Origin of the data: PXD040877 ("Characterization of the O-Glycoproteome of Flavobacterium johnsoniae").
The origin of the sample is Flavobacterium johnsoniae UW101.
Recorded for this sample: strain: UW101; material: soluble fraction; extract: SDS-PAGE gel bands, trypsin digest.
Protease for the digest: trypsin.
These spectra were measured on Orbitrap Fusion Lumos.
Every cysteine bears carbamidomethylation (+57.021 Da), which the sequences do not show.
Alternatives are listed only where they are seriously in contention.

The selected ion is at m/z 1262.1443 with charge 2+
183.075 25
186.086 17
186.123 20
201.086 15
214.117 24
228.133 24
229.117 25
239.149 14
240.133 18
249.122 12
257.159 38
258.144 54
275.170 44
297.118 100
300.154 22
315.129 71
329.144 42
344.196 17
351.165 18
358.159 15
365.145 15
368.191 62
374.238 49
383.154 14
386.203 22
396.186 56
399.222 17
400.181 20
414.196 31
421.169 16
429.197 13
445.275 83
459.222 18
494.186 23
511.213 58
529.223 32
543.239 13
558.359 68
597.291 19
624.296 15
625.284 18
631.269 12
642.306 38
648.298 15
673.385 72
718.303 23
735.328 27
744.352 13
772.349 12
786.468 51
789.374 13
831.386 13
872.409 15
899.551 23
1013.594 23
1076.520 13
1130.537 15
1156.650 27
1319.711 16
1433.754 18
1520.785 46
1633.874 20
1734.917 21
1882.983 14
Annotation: 275.170 [y2+]; 374.238 [y3+]; 445.275 [y4+]; 558.359 [y5+]; 673.385 [y6+]; 786.468 [y7+]; 899.551 [y8+]; 1013.594 [y9+]; 1156.650 [y10+]; 1319.711 [y11+]; 1433.754 [y12+]; 1520.785 [y13+]; 1633.874 [y14+]; 1734.917 [y15+]; 201.086 [b2+]; 315.129 [b3+]; 414.196 [b4+]; 529.223 [b5+]; 642.306 [b6+]; 789.374 [b7+]; 257.159 [y2-H2O+]; 258.144 [y2-NH3+]; 183.075 [b2-H2O+]; 297.118 [b3-H2O+]; 396.186 [b4-H2O+]; 511.213 [b5-H2O+]; 624.296 [b6-H2O+]; 625.284 [b6-NH3+]; 772.349 [b7-NH3+]; 872.409 [b8-H2O+]; 386.203 [a4+]; 186.086 [int AN]; 186.123 [int NV-CO]; 214.117 [int NV]; 228.133 [int NL]; 229.117 [int DL]; 249.122 [int FT]; 300.154 [int DLA]; 329.144 [int NVD]; 365.145 [int SNY]; 399.222 [int DLAV]; 400.181 [int ANVD]; 421.169 [int NYE[Methyl]]
Candidate: EANVDLFTLSNYE[Methyl]NLLDLAVQK
Certainty: fairly high
PTMs: methylation on E13
Molecular formula: C113H179N27O38
Mass error: -6.5 ppm
Protein: Orotate phosphoribosyltransferase (pyrE, A5FGN8)
Protein's organism: Flavobacterium johnsoniae
Stretches of unproven order: E1-A2, Q21-K22